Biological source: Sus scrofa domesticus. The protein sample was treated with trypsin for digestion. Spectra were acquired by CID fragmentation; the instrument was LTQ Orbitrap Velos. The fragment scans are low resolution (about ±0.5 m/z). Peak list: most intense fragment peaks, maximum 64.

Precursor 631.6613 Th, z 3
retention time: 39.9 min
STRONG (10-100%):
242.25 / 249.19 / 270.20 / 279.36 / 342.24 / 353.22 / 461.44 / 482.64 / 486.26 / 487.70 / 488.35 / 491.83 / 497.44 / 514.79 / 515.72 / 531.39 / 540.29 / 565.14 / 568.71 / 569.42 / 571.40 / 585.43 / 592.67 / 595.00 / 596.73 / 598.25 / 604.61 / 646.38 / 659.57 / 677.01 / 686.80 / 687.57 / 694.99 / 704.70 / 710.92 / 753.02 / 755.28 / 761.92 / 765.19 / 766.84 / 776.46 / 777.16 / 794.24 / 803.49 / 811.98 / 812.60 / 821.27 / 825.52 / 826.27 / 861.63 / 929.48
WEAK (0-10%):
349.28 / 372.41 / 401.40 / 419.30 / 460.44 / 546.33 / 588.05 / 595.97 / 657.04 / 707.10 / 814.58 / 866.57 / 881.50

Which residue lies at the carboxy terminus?
Arginine, written R.

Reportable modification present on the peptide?
None.

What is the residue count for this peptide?
Length: 19 residues.

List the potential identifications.
GNVAYATSTGGIVNKMPGR, probability 99%

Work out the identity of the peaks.
y15²⁺ (776.46), y14²⁺ (694.99), y17²⁺ (861.63), y10²⁺ (514.79), y16²⁺ (811.98), b4 (342.24), y9²⁺ (486.26), y13²⁺ (659.57)

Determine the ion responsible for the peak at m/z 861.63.
m/z 861.63 is assigned as y17²⁺, that is, the last 17 residues (VAYATSTGGIVNKMPGR), charge 2+.